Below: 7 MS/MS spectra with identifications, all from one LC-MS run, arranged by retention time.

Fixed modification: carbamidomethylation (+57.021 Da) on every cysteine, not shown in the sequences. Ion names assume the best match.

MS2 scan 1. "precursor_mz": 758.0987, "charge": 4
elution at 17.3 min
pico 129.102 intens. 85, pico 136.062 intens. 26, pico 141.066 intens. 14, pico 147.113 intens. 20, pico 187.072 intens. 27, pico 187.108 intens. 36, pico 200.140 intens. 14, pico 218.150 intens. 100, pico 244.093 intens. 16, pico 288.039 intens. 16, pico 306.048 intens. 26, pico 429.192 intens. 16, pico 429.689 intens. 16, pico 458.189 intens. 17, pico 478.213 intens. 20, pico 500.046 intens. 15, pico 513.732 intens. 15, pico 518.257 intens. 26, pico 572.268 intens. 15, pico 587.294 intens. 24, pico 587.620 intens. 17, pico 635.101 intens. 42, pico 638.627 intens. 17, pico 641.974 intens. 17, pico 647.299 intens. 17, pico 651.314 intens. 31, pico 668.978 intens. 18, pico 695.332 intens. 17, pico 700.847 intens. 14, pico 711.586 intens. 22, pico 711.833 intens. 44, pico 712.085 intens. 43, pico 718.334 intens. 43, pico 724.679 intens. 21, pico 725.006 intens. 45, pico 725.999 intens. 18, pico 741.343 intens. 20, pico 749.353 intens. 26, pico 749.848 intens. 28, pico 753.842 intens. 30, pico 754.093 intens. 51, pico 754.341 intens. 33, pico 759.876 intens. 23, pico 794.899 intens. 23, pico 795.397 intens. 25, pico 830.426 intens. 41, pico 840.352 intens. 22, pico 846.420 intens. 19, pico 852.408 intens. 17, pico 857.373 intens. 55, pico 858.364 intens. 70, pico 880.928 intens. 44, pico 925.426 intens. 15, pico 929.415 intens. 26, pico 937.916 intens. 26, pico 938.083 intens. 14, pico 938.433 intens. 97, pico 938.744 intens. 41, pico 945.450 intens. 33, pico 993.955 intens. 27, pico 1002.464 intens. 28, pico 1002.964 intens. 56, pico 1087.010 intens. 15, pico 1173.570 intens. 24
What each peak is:
- y1-18, 129.102
- y1, 147.113
- b2, 187.072
- y2-18, 200.140
- y2, 218.150
- int DQ, 244.093
- b9^2, 429.192
- y6, 518.257
- b6, 572.268
- y12^2, 587.294
- y18^3, 587.620
- y7, 647.299
- y20^3, 668.978
- y14^2, 695.332
- y29^4, 711.586
- y29^4 M+1, 711.833
- y29^4 M+2, 712.085
- y8, 718.334
- y22^3, 725.006
- precursor-17^4, 753.842
- precursor-17^4 M+1, 754.093
- precursor-17^4 M+2, 754.341
- y16^2, 794.899
- y16^2 M+1, 795.397
- b9-17, 840.352
- y9, 846.420
- y17^2, 852.408
- b9, 857.373
- y18^2, 880.928
- b29^3, 938.083
- y19^2, 938.433
- y20-18^2, 993.955
- y20^2, 1002.964
- y22^2, 1087.010
- y12, 1173.570
Likeliest peptide: ADAGKEGNNPAEN(deam)GDAKTDQAQKAEGAGDAK (firm)
Molecular formula: C120H193N39O53; Monoisotopic mass: 3028.3606 Da; Measured neutral mass: 3028.366 Da

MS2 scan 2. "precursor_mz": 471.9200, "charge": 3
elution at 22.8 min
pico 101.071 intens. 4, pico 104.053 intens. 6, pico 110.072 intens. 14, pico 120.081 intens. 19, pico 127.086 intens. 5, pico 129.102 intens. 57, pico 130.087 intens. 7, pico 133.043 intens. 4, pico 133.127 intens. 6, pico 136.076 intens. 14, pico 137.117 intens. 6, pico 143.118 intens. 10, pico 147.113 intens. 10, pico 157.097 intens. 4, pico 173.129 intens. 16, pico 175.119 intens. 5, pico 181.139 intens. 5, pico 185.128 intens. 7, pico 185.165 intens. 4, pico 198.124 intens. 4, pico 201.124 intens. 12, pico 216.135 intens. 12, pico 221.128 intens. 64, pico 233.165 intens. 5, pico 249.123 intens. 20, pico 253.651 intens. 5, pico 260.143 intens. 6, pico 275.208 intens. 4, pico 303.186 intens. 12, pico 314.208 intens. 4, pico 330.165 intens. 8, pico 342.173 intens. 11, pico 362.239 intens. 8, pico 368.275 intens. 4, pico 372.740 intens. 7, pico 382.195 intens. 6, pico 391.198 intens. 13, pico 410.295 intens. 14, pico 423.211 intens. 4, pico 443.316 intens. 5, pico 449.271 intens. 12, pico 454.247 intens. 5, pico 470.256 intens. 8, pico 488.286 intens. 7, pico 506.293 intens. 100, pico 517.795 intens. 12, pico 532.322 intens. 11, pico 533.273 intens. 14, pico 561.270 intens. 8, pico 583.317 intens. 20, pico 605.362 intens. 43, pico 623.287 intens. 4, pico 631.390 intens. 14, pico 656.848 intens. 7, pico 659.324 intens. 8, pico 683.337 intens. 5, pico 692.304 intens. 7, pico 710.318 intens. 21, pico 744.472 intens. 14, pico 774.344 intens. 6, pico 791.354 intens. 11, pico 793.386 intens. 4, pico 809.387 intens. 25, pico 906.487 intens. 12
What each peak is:
- immonium M, 104.053
- immonium F, 120.081
- y1-18, 129.102
- y1-17, 130.087
- y1, 147.113
- int VG, 157.097
- y4-18^2, 216.135
- a2, 221.128
- b2, 249.123
- y5^2, 253.651
- int MK, 260.143
- y2, 275.208
- y6^2, 303.186
- y3, 362.239
- y4, 449.271
- y5-18, 488.286
- y5, 506.293
- y10^2, 517.795
- b11-18^2, 561.270
- y11^2, 583.317
- y6, 605.362
- b5, 623.287
- y12^2, 656.848
- b6-18, 692.304
- b6, 710.318
- b7, 809.387
- y9, 906.487
Likeliest peptide: TFMKDSVVGSSKK (firm)
Molecular formula: C61H104N16O20S; Monoisotopic mass: 1412.7334 Da; Measured neutral mass: 1412.738 Da

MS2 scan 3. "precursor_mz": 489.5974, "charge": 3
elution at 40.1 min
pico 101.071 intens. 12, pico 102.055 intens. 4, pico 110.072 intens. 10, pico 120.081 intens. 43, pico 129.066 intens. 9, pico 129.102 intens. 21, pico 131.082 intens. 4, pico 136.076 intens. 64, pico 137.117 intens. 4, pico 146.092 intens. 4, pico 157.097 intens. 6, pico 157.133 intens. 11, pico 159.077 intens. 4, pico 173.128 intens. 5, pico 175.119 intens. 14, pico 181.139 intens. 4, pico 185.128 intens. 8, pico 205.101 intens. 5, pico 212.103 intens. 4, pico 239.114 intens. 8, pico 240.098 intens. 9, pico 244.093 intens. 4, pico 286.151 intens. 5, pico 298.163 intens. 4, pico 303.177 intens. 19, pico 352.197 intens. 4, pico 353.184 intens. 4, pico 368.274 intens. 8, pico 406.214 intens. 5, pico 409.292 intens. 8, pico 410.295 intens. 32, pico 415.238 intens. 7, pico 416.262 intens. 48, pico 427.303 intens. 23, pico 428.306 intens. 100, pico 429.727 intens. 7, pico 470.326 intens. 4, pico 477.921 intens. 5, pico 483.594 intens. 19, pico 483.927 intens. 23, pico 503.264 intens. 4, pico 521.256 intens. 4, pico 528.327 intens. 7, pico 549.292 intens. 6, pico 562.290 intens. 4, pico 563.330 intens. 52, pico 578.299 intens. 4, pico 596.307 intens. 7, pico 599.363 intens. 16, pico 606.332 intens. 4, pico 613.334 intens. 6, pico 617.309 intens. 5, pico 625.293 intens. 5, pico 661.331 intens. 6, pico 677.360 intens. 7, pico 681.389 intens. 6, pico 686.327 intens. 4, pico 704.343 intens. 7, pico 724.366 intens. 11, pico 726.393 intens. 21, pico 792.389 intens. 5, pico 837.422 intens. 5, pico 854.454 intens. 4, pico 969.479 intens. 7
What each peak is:
- a1, 101.071
- immonium F, 120.081
- immonium Y, 136.076
- y1, 175.119
- b2-18, 239.114
- b2-17, 240.098
- int DQ, 244.093
- y2-17, 286.151
- b5-18^2, 298.163
- y2, 303.177
- b3-18, 352.197
- b3-17, 353.184
- y3, 416.262
- precursor-18^3, 483.594
- precursor-18^3 M+1, 483.927
- y8^2, 549.292
- y4, 563.330
- b5-17, 596.307
- b5, 613.334
- b6-17, 724.366
- y5, 726.393
- y6-17, 837.422
- y6, 854.454
- y7, 969.479
Likeliest peptide: QQLKDQYFLQR (firm)
Molecular formula: C66H103N19O19; Monoisotopic mass: 1465.7678 Da; Measured neutral mass: 1465.770 Da

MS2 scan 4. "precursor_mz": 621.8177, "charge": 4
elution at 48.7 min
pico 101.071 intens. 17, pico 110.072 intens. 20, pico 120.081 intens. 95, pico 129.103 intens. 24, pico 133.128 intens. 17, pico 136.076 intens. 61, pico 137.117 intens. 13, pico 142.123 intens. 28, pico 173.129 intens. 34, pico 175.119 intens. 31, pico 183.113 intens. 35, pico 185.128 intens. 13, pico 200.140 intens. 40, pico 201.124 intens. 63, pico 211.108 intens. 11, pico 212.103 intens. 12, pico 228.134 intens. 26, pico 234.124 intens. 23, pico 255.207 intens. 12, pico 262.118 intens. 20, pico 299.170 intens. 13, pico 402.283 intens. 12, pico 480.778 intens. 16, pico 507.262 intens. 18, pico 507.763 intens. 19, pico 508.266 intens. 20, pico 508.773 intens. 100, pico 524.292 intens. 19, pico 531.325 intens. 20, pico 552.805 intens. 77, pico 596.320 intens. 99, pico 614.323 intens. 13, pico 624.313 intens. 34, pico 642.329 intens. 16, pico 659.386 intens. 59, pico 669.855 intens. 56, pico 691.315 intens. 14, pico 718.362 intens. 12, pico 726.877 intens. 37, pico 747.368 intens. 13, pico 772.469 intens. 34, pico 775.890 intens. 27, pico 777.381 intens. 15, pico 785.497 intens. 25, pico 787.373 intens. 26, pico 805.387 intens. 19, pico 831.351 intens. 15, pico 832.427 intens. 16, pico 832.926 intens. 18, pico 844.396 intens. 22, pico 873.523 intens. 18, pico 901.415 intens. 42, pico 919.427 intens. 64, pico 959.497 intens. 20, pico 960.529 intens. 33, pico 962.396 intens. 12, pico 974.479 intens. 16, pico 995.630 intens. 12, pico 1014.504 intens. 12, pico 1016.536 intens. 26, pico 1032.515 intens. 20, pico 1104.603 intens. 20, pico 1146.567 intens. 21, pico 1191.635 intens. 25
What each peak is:
- immonium Q, 101.071
- immonium F, 120.081
- immonium Y, 136.076
- y1, 175.119
- int VQ-28, 200.140
- a2, 201.124
- b2-18, 211.108
- int VQ, 228.134
- int NF-28, 234.124
- int NF, 262.118
- y3, 402.283
- y8^2, 480.778
- y9^2, 524.292
- y4, 531.325
- y10^2, 552.805
- y11^2, 596.320
- b5-18, 624.313
- y5, 659.386
- y12^2, 669.855
- y13-17^2, 718.362
- y13^2, 726.877
- y6, 772.469
- b6-18, 787.373
- b6, 805.387
- y7, 873.523
- b7-18, 901.415
- b7, 919.427
- b8-18, 1014.504
- b8, 1032.515
- y10, 1104.603
- y11, 1191.635
Likeliest peptide: EVQREYNLNFSGSSTIQEVKR (firm)
Molecular formula: C106H170N32O37; Monoisotopic mass: 2483.2405 Da; Measured neutral mass: 2483.242 Da

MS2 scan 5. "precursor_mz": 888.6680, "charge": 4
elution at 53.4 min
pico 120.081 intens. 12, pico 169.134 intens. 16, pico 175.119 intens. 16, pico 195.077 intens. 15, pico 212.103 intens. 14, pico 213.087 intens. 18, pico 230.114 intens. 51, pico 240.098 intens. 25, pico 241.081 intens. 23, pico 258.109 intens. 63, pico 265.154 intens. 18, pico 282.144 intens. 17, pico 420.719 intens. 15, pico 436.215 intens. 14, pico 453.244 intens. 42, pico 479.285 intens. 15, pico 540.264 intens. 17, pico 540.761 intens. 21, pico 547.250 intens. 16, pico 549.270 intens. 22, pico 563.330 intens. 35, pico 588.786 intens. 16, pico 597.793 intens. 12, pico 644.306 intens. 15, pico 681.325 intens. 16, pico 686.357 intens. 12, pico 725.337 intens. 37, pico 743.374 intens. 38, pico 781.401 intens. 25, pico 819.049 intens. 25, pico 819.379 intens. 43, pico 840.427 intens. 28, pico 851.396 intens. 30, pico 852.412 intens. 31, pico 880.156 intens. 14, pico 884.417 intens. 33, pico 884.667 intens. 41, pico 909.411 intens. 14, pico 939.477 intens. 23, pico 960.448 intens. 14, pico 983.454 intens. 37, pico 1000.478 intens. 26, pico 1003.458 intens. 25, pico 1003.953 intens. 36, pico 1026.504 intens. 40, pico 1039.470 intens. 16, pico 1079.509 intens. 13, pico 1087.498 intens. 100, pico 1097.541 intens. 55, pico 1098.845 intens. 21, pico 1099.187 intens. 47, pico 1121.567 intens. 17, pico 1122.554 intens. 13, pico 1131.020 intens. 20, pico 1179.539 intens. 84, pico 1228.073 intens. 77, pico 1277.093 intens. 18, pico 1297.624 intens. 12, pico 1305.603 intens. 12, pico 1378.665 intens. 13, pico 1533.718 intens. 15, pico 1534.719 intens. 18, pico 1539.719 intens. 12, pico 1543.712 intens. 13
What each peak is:
- y1, 175.119
- a2, 230.114
- b2-18, 240.098
- b2-17, 241.081
- b2, 258.109
- int PPS, 282.144
- b4-18, 436.215
- b10-18^2, 540.264
- b10-17^2, 540.761
- b10^2, 549.270
- y4, 563.330
- b11-18^2, 588.786
- b11^2, 597.793
- b13-17^2, 681.325
- int PVKTEM, 686.357
- y21^3, 725.337
- y6, 781.401
- y24^3, 819.049
- y24^3 M+1, 819.379
- y25^3, 851.396
- precursor-17^4, 884.417
- precursor-17^4 M+1, 884.667
- y17^2, 909.411
- y8, 939.477
- b9-17, 983.454
- b9, 1000.478
- y19^2, 1003.458
- y19^2 M+1, 1003.953
- y9, 1026.504
- b10-18, 1079.509
- y21^2, 1087.498
- b10, 1097.541
- y32^3, 1098.845
- y32^3 M+1, 1099.187
- y22^2, 1131.020
- y23^2, 1179.539
- b24^2, 1228.073
- b13, 1378.665
- b31^2, 1543.712
Likeliest peptide: QEPVKTEMGPPPSPASTCSDASSIASSASMPYKR (good)
Molecular formula: C148H239N41O54S3; Monoisotopic mass: 3550.6378 Da; Measured neutral mass: 3550.643 Da

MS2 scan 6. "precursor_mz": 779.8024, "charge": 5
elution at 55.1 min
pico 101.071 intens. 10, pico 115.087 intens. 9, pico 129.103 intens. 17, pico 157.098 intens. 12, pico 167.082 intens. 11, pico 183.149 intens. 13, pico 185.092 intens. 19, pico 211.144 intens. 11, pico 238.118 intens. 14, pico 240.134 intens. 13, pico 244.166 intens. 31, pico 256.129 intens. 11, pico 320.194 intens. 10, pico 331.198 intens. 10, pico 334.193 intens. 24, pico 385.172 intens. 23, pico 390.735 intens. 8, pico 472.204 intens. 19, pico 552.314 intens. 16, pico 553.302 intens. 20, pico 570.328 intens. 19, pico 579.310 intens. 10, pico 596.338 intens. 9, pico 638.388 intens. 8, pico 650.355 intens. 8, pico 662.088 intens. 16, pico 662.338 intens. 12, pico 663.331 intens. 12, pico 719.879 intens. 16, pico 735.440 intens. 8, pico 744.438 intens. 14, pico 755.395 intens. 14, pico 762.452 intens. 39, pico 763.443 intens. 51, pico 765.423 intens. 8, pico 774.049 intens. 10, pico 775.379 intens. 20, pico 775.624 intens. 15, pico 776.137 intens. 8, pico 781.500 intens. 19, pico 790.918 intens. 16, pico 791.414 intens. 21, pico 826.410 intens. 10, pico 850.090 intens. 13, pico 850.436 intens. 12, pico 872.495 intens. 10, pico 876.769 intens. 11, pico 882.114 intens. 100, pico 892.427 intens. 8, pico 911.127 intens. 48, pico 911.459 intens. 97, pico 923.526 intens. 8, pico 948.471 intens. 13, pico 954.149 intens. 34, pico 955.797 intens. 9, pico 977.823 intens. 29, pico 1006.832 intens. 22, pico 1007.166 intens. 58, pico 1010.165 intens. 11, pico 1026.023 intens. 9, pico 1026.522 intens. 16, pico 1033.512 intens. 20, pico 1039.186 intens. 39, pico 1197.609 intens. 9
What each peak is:
- a1, 101.071
- y1-18, 129.103
- y3-18^2, 157.098
- int PL-28, 183.149
- b3-17^2, 185.092
- int PL, 211.144
- int PSA-18, 238.118
- b2-17, 240.134
- y2, 244.166
- int PSA, 256.129
- y3, 331.198
- b6^2, 334.193
- int PSAE, 385.172
- b7^2, 390.735
- int PSAES, 472.204
- b5-18, 552.314
- b5-17, 553.302
- b5, 570.328
- b6-17, 650.355
- y11^2, 663.331
- y12^2, 719.879
- y13^2, 755.395
- b7-18, 762.452
- b7-17, 763.443
- y14^2, 790.918
- y14^2 M+1, 791.414
- y26^3, 882.114
- y27^3, 911.127
- y27^3 M+1, 911.459
- y8, 923.526
- y28^3, 954.149
- y29^3, 977.823
- y30^3, 1006.832
- y30^3 M+1, 1007.166
- y20^2, 1026.023
- y20^2 M+1, 1026.522
- y31^3, 1039.186
- y10, 1197.609
Likeliest peptide: QKELAPLPSAESPAGRPDGGLGGEAALQNCPRPEISPK (good)
Molecular formula: C166H272N50O56S; Monoisotopic mass: 3893.9694 Da; Measured neutral mass: 3893.976 Da

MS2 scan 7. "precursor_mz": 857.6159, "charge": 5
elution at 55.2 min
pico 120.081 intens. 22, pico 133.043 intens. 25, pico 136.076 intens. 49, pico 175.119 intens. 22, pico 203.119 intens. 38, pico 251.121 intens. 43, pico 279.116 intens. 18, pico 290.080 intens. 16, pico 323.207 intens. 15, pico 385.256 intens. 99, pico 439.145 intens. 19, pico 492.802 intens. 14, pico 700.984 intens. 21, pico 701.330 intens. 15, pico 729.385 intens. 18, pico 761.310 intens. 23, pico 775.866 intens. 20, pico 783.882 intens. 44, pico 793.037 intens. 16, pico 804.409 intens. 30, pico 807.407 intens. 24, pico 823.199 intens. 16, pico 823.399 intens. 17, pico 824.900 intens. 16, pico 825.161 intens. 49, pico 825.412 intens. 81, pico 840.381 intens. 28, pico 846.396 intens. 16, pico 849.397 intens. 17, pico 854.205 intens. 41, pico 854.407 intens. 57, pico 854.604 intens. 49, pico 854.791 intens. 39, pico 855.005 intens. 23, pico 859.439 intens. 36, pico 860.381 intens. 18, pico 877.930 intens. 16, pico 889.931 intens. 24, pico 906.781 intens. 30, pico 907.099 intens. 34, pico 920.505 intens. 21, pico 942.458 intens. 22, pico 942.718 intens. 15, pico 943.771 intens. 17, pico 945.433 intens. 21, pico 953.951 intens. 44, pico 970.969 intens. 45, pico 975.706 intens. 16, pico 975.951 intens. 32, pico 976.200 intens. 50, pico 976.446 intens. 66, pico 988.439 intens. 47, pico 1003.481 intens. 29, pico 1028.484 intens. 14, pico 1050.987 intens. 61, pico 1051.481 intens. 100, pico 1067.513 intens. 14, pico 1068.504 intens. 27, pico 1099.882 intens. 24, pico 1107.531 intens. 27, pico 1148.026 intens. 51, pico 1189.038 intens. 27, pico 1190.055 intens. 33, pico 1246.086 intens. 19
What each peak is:
- immonium C(cam), 133.043
- immonium Y, 136.076
- y1, 175.119
- int PPK, 323.207
- y3, 385.256
- y8^2, 492.802
- y17^3, 700.984
- y12^2, 729.385
- b6, 761.310
- b13^2, 783.882
- y19^3, 793.037
- b14-18^2, 823.399
- precursor-17^5, 854.205
- precursor-17^5 M+1, 854.407
- precursor-17^5 M+2, 854.604
- b7, 860.381
- y14^2, 877.930
- y22^3, 906.781
- y15^2, 942.458
- y16^2, 970.969
- b8, 988.439
- y17^2, 1050.987
- y17^2 M+1, 1051.481
- y18^2, 1107.531
- y19^2, 1189.038
Likeliest peptide: (ac)-MDTQKDVQPPKQQPMIYICGECHTENEIKSRDPIR (good)
Molecular formula: C180H291N53O60S4; Monoisotopic mass: 4283.0232 Da; Measured neutral mass: 4283.043 Da

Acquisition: Material from Homo sapiens was analysed. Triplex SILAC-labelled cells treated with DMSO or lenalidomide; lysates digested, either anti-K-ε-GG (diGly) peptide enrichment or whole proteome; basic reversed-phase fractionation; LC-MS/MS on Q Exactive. Sample details: extract: whole proteome; method: triplex SILAC (light/medium/heavy), basic reversed-phase fractionation, Q Exactive; silac mix: light DMSO, medium lenalidomide 1 uM, heavy lenalidomide 10 uM; fraction: 03. The digestion used trypsin. Fragmentation type: HCD.